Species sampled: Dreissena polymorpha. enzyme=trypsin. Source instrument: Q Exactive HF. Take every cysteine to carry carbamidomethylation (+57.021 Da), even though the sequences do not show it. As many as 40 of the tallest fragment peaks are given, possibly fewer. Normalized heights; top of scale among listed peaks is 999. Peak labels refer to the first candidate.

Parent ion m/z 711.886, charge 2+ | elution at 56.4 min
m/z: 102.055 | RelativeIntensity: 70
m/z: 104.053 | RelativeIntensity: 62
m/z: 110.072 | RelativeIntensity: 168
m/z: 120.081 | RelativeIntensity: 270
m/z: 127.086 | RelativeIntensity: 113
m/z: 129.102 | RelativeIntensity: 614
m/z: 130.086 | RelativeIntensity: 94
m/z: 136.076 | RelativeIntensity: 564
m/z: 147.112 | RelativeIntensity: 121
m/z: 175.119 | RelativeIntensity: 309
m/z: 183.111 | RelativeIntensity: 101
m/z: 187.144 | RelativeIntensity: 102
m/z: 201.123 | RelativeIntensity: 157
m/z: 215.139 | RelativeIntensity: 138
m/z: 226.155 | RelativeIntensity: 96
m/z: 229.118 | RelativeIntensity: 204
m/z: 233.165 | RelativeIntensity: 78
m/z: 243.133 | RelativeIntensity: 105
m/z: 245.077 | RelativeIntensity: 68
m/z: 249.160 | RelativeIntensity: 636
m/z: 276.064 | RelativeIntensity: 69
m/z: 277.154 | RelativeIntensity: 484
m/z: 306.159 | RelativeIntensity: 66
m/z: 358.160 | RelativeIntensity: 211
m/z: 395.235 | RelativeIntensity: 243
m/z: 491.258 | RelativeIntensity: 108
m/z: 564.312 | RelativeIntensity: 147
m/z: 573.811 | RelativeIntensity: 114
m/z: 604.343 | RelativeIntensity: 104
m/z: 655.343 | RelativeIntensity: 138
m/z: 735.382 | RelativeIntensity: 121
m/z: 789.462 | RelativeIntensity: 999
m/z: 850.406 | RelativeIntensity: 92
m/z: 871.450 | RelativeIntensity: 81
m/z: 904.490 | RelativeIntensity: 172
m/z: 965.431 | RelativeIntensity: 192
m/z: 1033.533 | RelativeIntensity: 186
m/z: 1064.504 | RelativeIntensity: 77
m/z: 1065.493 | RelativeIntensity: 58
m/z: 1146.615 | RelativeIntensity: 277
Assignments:
175.119 y1 +R
564.312 y4 +FIE
789.462 y6 +PK
395.235 y6^2
904.490 y7 +D
1033.533 y8 +E
1146.615 y9 +L
573.811 y9^2
655.343 y10^2 +Y
277.154 b2 +LY
249.160 a2
215.139 internal LE-CO
226.155 internal PK
243.133 internal LE
245.077 internal ED
102.055 E immonium
120.081 F immonium
136.076 Y immonium
What it could be:
1. LYLEDPKFIER, probability 0.99
Modifications: none | Elemental formula: C67H103N15O19 | Monoisotopic mass: 1421.7555 Da | Matched intensity: 63% | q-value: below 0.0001 | Protein match: E1 ubiquitin-activating enzyme (DPMN_121144, A0A9D4JP70) | Residues: 657-667 | Taxon: Dreissena polymorpha | Measured neutral mass: 1421.757 Da | Stretches of unproven order: P6-K7, F8-E10
Likely also present: IDEVDDMLTTNR, charge 2, m/z 711.33; its peaks: b2 229.118, b3 358.160, y4 491.258, y5 604.343, y6 735.382, y7 850.406, y8 965.431, y9 1064.504